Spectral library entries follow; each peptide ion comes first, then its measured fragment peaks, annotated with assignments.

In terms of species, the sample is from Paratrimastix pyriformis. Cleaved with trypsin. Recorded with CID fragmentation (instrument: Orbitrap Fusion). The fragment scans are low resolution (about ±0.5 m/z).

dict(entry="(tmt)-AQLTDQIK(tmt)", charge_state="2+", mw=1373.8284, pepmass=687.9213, ms2=[(1220.94, 101), (1219.88, 134), (1218.86, 182), (1217.85, 271), (1216.91, 177), (1202.91, 21), (1200.74, 23), (1199.74, 24), (1146.72, 21), (1145.75, 111), (1127.90, 13), (1074.81, 125, "y7"), (1057.60, 59, "y7-NH3"), (1056.63, 29, "y7-H2O"), (1017.63, 38), (1000.69, 34, "b7 isotope"), (999.64, 183, "b7"), (971.57, 20, "a7"), (946.63, 156, "y6"), (886.63, 198, "b6"), (885.83, 16), (858.46, 14), (834.62, 24, "y5 isotope"), (833.55, 268, "y5"), (775.40, 14), (758.50, 1000, "b5"), (757.27, 18), (740.55, 23, "b5-H2O"), (733.49, 15, "y4 isotope"), (732.47, 110, "y4"), (714.67, 33), (680.46, 16), (679.12, 384, "p-H2O++"), (669.90, 25), (665.91, 98), (664.83, 25), (661.36, 38), (660.48, 19), (657.22, 14), (656.61, 17), (655.98, 16), (651.96, 15), (643.42, 118, "b4"), (618.56, 46, "y3 isotope"), (617.41, 834, "y3"), (616.41, 20), (610.77, 19), (609.39, 72), (600.44, 150, "y3-NH3"), (599.37, 104, "y3-H2O"), (573.29, 15), (542.37, 177, "b3"), (528.87, 30, "y7-H2O++"), (514.40, 78, "a3"), (489.39, 112, "y2"), (429.30, 219, "b2"), (401.27, 32, "a2"), (377.29, 14, "y1 isotope"), (376.35, 290, "y1"), (359.43, 15), (318.29, 14), (301.30, 109, "b1"), (273.29, 42, "a1"), (230.20, 141)])
Est. probability: 0.99

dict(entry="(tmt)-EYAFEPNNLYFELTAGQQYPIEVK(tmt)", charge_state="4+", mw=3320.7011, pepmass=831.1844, ms2=[(1471.87, 44), (1307.70, 43, "b9"), (1255.90, 370), (1255.05, 348, "b19++"), (1246.27, 70), (1174.25, 115), (1173.48, 170, "b18++"), (1164.85, 44), (1045.85, 65), (1017.25, 53), (1008.13, 1000, "y15++"), (983.93, 87), (983.26, 173), (981.53, 291), (978.53, 47, "y6 isotope"), (977.52, 83, "y6"), (973.16, 44), (972.54, 99), (971.83, 49), (950.38, 176), (931.05, 112), (930.38, 57), (927.49, 49), (926.76, 68, "y14++"), (907.70, 64), (907.04, 46), (875.02, 60), (873.96, 107, "b12++"), (871.57, 47), (870.55, 108, "b5 isotope"), (869.53, 277, "b5"), (820.17, 92), (815.89, 395), (814.54, 490, "y5"), (813.66, 69), (809.86, 73), (788.63, 67, "y12++"), (781.98, 66), (740.36, 67, "b4"), (736.81, 55), (735.87, 112, "b10++"), (732.13, 203, "y11++"), (717.50, 125, "y4"), (682.31, 57), (681.55, 138, "y10++"), (654.62, 493, "b9++ or b14+++"), (646.76, 124), (645.86, 281, "y9++"), (617.49, 62, "y8++"), (605.47, 80, "y3 isotope"), (604.45, 258, "y3"), (603.78, 57), (602.25, 46), (593.23, 45, "b3"), (553.31, 44, "y7++"), (489.49, 100, "y6++"), (477.10, 60), (476.24, 69, "y2 isotope"), (475.29, 253, "y2"), (408.61, 70), (407.84, 244, "y5++"), (377.28, 53, "y1 isotope"), (376.33, 265, "y1"), (340.24, 52)])
Est. probability: 0.99